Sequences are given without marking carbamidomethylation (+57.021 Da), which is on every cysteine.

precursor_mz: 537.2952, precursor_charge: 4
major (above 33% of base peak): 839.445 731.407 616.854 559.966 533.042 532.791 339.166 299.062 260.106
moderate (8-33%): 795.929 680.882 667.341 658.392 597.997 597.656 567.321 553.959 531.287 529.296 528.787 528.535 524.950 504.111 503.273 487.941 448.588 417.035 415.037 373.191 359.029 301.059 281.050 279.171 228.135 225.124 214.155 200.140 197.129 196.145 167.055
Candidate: QLNLSETQVKVWFQNRR - 99%
Chemical formula: C95H152N30O27
Error: +3.4 ppm
Backbone bonds with an ion: 8 of 16
Order not shown by the fragments: Q1-N3, V11-R17
Ion assignments: 200.140 (internal-LN-28); 214.155 (a2); 225.124 (b2-17); 228.135 (internal-LN); 339.166 (b3-17); 487.941 (y11^3); 503.273 (y7^2); 532.791 (precursor-18^4); 533.042 (precursor-17^4); 559.966 (y13^3); 567.321 (y8^2); 597.656 (y14^3); 597.997 (y14^3 M+1); 616.854 (y9^2); 667.341 (b6-18); 680.882 (y10^2); 731.407 (y11^2); 795.929 (y12^2); 839.445 (y13^2)

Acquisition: The specimen is from Homo sapiens. Protease: trypsin. MS/MS fragmentation: HCD.